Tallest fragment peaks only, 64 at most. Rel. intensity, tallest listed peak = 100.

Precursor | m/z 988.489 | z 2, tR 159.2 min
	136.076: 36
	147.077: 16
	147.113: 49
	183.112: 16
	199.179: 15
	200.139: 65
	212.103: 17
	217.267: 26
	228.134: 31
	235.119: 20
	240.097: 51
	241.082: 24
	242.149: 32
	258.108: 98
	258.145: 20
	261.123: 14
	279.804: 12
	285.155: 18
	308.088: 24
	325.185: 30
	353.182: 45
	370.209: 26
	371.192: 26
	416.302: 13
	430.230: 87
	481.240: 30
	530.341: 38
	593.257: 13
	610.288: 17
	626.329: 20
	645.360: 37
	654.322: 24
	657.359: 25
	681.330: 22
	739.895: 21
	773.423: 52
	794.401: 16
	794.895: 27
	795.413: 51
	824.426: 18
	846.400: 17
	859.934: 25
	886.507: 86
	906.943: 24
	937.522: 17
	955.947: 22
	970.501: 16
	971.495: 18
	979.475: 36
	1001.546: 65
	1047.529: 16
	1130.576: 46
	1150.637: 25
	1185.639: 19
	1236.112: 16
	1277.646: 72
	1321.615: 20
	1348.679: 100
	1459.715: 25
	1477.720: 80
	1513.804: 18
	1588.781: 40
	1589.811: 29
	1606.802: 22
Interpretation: EQLQEAFEDLGADNLRK
Match confidence: 99%
Lower-ranked matches: none
Formula: C84H134N24O31
Explained intensity: 58%
Bonds covered: 13 of 16
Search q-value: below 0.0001
Protein match: Apoptosis-associated speck-like protein containing a CARD (pycard, A0A8M1PC53)
Location: 7-23
Species: Danio rerio
Precursor neutral mass: 1974.963 Da
Fragment assignments: 147.113 [y1]; 200.139 [int NL-CO]; 228.134 [int NL]; 240.097 [b2-H2O]; 241.082 [b2-NH3]; 242.149 [int QL]; 258.108 [b2]; 353.182 [b3-H2O]; 370.209 [int QLQ]; 371.192 [b3]; 416.302 [y3]; 481.240 [b4-H2O]; 530.341 [y4]; 610.288 [b5-H2O]; 645.360 [y5]; 773.423 [y7]; 794.401 [y14-H2O^2]; 846.400 [b7]; 859.934 [y15^2]; 886.507 [y8]; 979.475 [prec-H2O^2]; 1001.546 [y9]; 1130.576 [y10]; 1277.646 [y11]; 1348.679 [y12]; 1459.715 [y13-H2O]; 1477.720 [y13]

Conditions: Organism: Danio rerio. Recorded for this sample: material: whole brain homogenate. The digest was prepared with trypsin. The mass spectrometer used for acquisition was Q Exactive.